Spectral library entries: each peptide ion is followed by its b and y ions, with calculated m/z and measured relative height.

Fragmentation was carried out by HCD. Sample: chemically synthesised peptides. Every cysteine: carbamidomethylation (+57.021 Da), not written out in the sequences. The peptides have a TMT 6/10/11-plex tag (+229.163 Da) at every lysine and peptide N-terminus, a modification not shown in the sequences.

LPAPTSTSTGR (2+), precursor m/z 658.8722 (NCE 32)
[
175.12 ... 4% <y1>
343.25 ... 62% <b1>
403.70 ... 4% <y8^2>
487.75 ... 2% <y10^2>
511.34 ... 8% <b3>
521.27 ... 1% <y5>
608.30 ... 2% <y6>
796.48 ... 2% <b6>
806.40 ... 11% <y8>
877.44 ... 4% <y9>
897.52 ... 2% <b7>
974.49 ... 100% <y10>
984.56 ... 1% <b8>
1142.63 ... 2% <b10>
]

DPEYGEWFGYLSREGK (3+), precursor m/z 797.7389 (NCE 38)
[
345.20 ... 100% <b1>
359.72 ... 2% <y4^2>
376.28 ... 22% <y1>
403.24 ... 3% <y5^2>
433.30 ... 17% <y2>
442.25 ... 3% <b2>
459.78 ... 1% <y6^2>
541.31 ... 2% <y7^2>
562.34 ... 11% <y3>
569.82 ... 5% <y8^2>
571.29 ... 16% <b3>
643.36 ... 4% <y9^2>
734.36 ... 7% <b4>
736.40 ... 10% <y10^2>
791.38 ... 6% <b5>
805.47 ... 2% <y5>
829.43 ... 2% <y12^2>
910.96 ... 7% <y13^2>
918.56 ... 3% <y6>
920.42 ... 21% <b6>
1024.01 ... 21% <y15^2>
1106.50 ... 6% <b7>
1138.64 ... 5% <y8>
1285.71 ... 3% <y9>
]

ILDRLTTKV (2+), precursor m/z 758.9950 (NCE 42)
[
343.25 ... 84% <b1>
456.34 ... 33% <b2>
473.82 ... 77% <y6^2>
475.34 ... 28% <y2>
531.33 ... 4% <y7^2>
571.37 ... 100% <b3>
576.39 ... 23% <y3>
587.87 ... 6% <y8^2>
677.44 ... 28% <y4>
700.46 ... 20% <b8^2>
727.47 ... 23% <b4>
790.52 ... 41% <y5>
946.62 ... 32% <y6>
1042.65 ... 10% <b7>
1061.65 ... 6% <y7>
1174.74 ... 7% <y8>
]

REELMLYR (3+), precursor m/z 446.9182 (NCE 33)
[
175.12 ... 83% <y1>
193.64 ... 16% <b1^2>
258.16 ... 16% <b2^2>
322.68 ... 73% <b3^2>
338.18 ... 31% <y2>
379.22 ... 24% <b4^2>
444.74 ... 100% <b5^2>
451.27 ... 76% <y3>
501.29 ... 96% <b6^2>
582.31 ... 85% <y4>
582.82 ... 34% <b7^2>
695.39 ... 35% <y5>
757.44 ... 5% <b4>
824.43 ... 12% <y6>
888.48 ... 17% <b5>
953.48 ... 7% <y7>
1001.57 ... 7% <b6>
]

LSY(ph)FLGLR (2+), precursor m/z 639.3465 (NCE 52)
[
175.12 ... 100% <y1>
288.20 ... 11% <y2>
343.25 ... 48% <b1>
345.22 ... 17% <y3>
430.29 ... 53% <b2>
458.31 ... 7% <y4>
605.38 ... 3% <y5>
673.32 ... 15% <b3>
820.38 ... 6% <b4>
935.44 ... 1% <y7>
]

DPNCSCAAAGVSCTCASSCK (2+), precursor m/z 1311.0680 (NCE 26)
[
345.20 ... 100% <b1>
376.28 ... 18% <y1>
536.31 ... 24% <y2>
556.29 ... 13% <b3>
623.34 ... 20% <y3>
710.37 ... 13% <y4>
716.32 ... 14% <b4>
803.36 ... 15% <b5>
941.44 ... 13% <y6>
1034.42 ... 29% <b7>
1042.49 ... 12% <y7>
1105.46 ... 53% <b8>
1138.97 ... 100% <y19^2>
1176.50 ... 59% <b9>
1202.52 ... 22% <y8>
1233.52 ... 19% <b10>
1289.55 ... 100% <y9>
1332.59 ... 72% <b11>
1419.62 ... 18% <b12>
1445.64 ... 48% <y11>
1516.68 ... 42% <y12>
1587.71 ... 21% <y13>
1658.75 ... 14% <y14>
]

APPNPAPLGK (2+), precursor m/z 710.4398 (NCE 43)
[
301.21 ... 73% <b1>
357.74 ... 3% <y5^2>
376.28 ... 17% <y1>
398.26 ... 15% <b2>
406.27 ... 5% <y6^2>
433.30 ... 46% <y2>
463.29 ... 1% <y7^2>
511.81 ... 2% <y8^2>
546.38 ... 12% <y3>
560.34 ... 24% <y9^2>
609.36 ... 11% <b4>
643.43 ... 100% <y4>
706.41 ... 2% <b5>
714.47 ... 12% <y5>
777.45 ... 2% <b6>
811.52 ... 34% <y6>
925.57 ... 5% <y7>
1022.62 ... 5% <y8>
1119.67 ... 9% <y9>
]

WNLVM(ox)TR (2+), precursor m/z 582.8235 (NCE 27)
[
175.12 ... 100% <y1>
276.17 ... 30% <y2>
416.25 ... 52% <b1>
423.20 ... 5% <y3>
522.27 ... 11% <y4>
530.29 ... 46% <b2>
635.35 ... 10% <y5>
643.38 ... 50% <b3>
742.44 ... 69% <b4>
749.40 ... 27% <y6>
889.48 ... 21% <b5>
990.53 ... 9% <b6>
]

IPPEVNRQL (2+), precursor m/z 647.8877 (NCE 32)
[
343.25 ... 100% <b1>
428.24 ... 3% <y7^2>
440.31 ... 3% <b2>
476.76 ... 33% <y8^2>
518.31 ... 8% <b7^2>
629.37 ... 6% <y5>
666.40 ... 6% <b4>
855.47 ... 8% <y7>
952.52 ... 94% <y8>
]

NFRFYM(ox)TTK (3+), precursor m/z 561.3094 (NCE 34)
[
239.17 ... 3% <y2^2>
289.69 ... 2% <y3^2>
324.19 ... 44% <b3^2>
344.21 ... 22% <b1>
363.21 ... 4% <y4^2>
376.28 ... 62% <y1>
397.73 ... 8% <b4^2>
477.32 ... 100% <y2>
479.26 ... 9% <b5^2>
491.28 ... 15% <b2>
552.78 ... 8% <b6^2>
578.37 ... 66% <y3>
669.86 ... 4% <y8^2>
725.41 ... 9% <y4>
]

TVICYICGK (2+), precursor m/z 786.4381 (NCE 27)
[
331.22 ... 73% <b1>
376.28 ... 18% <y1>
430.29 ... 100% <b2>
433.30 ... 40% <y2>
543.37 ... 78% <b3>
593.33 ... 71% <y3>
703.40 ... 36% <b4>
706.41 ... 37% <y4>
866.46 ... 26% <b5>
869.48 ... 26% <y5>
979.55 ... 21% <b6>
1029.51 ... 40% <y6>
1139.58 ... 8% <b7>
1142.59 ... 28% <y7>
1196.60 ... 2% <b8>
1241.66 ... 14% <y8>
]

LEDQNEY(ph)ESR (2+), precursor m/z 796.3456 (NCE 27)
[
175.12 ... 23% <y1>
262.15 ... 61% <y2>
343.25 ... 27% <b1>
391.19 ... 3% <y3>
472.30 ... 27% <b2>
587.32 ... 100% <b3>
634.22 ... 18% <y4>
715.38 ... 12% <b4>
763.27 ... 4% <y5>
829.43 ... 8% <b5>
877.31 ... 6% <y6>
958.47 ... 18% <b6>
1005.37 ... 19% <y7>
1120.39 ... 13% <y8>
1201.50 ... 4% <b7>
1249.44 ... 12% <y9>
1330.54 ... 24% <b8>
1417.57 ... 4% <b9>
]

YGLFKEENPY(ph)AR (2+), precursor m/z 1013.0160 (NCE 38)
[
175.12 ... 100% <y1>
246.16 ... 20% <y2>
393.23 ... 60% <b1>
450.26 ... 62% <b2>
489.19 ... 4% <y3>
563.34 ... 50% <b3>
586.24 ... 89% <y4>
598.86 ... 11% <b6^2>
658.32 ... 4% <y8^2>
663.38 ... 15% <b7^2>
700.28 ... 51% <y5>
710.41 ... 24% <b4>
720.40 ... 35% <b8^2>
731.85 ... 6% <y9^2>
768.93 ... 10% <b9^2>
788.39 ... 4% <y10^2>
816.90 ... 11% <y11^2>
829.32 ... 12% <y6>
890.44 ... 7% <b10^2>
925.96 ... 8% <b11^2>
958.37 ... 6% <y7>
1067.67 ... 14% <b5>
1196.71 ... 14% <b6>
1315.62 ... 2% <y8>
1325.75 ... 10% <b7>
1439.79 ... 10% <b8>
1462.69 ... 2% <y9>
1632.80 ... 3% <y11>
]